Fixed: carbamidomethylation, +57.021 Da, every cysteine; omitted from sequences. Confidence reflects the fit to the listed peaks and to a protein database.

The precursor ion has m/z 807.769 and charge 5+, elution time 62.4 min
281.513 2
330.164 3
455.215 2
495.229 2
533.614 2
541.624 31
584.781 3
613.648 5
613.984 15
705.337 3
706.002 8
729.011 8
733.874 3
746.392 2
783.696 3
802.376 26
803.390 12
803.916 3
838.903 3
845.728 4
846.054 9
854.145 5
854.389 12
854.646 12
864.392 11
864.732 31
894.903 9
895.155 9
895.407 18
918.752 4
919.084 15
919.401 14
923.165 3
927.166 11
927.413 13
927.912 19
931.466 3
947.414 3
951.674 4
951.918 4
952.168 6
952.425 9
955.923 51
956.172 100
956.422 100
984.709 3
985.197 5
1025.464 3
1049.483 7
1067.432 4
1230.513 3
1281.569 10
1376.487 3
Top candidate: TLDEYWRSTEYGEGYACDTDLRGWYRFVGQGGAR
Posterior probability: 60%
Alternatives: other [40%]
Neutral mass: 4033.809 Da
Peak labels: b3 = 330.164, y14^3 = 541.624, y16^3 = 613.648, y18^3 = 705.337, y19^3 = 729.011, y21^3 = 802.376, y23^3 = 864.392, y23^3 M+1 = 864.732, y24^3 = 918.752, b7-17 = 947.414, b10 = 1281.569

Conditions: Biological source: Homo sapiens. The sample: material: urine; method: MStern blot, Q Exactive, 75 min gradient, DDA. The digestion used trypsin. Fragmentation = HCD.